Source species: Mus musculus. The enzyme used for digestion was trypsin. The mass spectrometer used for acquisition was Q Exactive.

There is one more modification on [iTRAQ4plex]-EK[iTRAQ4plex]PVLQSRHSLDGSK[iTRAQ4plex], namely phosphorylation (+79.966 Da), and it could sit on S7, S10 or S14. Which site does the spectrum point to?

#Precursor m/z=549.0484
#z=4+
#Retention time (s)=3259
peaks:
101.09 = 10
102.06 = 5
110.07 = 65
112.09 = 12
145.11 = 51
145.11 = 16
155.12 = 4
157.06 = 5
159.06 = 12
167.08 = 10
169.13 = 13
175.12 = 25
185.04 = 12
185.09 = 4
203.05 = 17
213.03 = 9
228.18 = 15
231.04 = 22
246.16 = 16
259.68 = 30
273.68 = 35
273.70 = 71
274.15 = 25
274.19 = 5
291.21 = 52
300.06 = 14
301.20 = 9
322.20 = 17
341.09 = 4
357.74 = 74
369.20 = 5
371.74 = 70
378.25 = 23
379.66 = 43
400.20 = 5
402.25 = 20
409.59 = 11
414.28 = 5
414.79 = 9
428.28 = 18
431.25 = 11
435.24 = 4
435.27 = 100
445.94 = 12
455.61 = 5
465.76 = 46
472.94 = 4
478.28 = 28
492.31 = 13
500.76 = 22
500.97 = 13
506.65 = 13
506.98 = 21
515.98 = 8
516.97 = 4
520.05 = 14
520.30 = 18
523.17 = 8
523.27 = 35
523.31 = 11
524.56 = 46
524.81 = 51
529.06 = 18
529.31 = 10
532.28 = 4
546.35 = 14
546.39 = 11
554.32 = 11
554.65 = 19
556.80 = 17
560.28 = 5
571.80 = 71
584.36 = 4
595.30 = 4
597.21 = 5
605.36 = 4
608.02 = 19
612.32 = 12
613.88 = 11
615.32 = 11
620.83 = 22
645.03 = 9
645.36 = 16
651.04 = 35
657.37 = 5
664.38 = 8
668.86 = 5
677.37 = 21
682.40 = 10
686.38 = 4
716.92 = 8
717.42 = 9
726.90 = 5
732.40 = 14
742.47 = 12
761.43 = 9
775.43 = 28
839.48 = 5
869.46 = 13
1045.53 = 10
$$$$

S10 is the site: [iTRAQ4plex]-EK[iTRAQ4plex]PVLQSRHS[Phospho]LDGSK[iTRAQ4plex]. Compatible with b8+++ at 409.59, b8++ at 613.88 and b9++ at 682.40: S10. Not compatible: S7. There is a fit between y2 at 378.25 and y3 at 435.27 and S10, and none between y2 at 378.25 and y3 at 435.27 and S14.

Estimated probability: 98%
Fragment matches:
102.06 imm(E)
110.07 imm(H)
112.09 imm(R-NH3)
145.11 whole tag
246.16 a1
273.68 b2++
274.15 b1
274.19 y1-NH3
291.21 y1
322.20 b3++
371.74 b4++
378.25 y2
409.59 b8+++
428.28 b5++
435.24 y7-H3PO4++
435.27 y3
492.31 b6++
524.56 prec-H3PO4++++
524.81 prec-H3PO4++++ isotope
532.28 y4-H2O
546.35 b2
556.80 y9-H3PO4++
605.36 b8-NH3++
613.88 b8++
620.83 y10-H3PO4++
645.36 y5-H2O
677.37 y11-H3PO4++
682.40 b9++
716.92 b10-H3PO4++
717.42 b10-H3PO4++ isotope
726.90 y12-H3PO4++
732.40 y6-H3PO4
742.47 b4
775.43 y13-H3PO4++
869.46 y7-H3PO4